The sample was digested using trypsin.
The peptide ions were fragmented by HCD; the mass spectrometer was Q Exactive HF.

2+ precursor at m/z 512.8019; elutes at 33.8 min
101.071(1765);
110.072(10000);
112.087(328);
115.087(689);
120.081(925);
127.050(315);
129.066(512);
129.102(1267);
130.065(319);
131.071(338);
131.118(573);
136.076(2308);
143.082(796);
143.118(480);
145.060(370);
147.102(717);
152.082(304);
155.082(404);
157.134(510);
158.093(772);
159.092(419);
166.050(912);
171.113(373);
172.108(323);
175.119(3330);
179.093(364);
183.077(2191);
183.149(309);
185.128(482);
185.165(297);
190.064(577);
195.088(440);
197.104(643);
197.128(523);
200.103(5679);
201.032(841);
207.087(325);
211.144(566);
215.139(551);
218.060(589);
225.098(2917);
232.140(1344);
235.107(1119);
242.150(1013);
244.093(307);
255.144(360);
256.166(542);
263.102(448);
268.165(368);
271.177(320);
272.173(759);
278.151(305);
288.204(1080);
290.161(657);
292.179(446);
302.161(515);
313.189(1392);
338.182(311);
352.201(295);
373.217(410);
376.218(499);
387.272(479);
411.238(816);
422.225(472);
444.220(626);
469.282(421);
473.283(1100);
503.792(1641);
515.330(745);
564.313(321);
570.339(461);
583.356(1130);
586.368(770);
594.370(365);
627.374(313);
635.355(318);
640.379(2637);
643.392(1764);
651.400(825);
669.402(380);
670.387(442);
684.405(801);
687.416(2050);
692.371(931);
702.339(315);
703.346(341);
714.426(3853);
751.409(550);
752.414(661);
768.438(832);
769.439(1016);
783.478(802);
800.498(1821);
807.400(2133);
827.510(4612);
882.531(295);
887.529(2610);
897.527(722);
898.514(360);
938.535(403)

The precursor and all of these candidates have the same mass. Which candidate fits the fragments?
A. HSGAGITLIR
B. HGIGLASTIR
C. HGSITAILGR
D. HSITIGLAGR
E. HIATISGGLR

Option D.

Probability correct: 99%
Explained peaks:
110.072: imm H
112.087: imm R-NH3
158.093: y1-NH3
175.119: y1
197.104: a2
207.087: b2-H2O
225.098: b2
232.140: y2
242.150: int(GLA)
338.182: b3
473.283: y5
503.792: precursor-H2O^2+
586.368: y6
669.402: y7-H2O
670.387: y7-NH3
687.416: y7
783.478: y8-NH3
800.498: y8
887.529: y9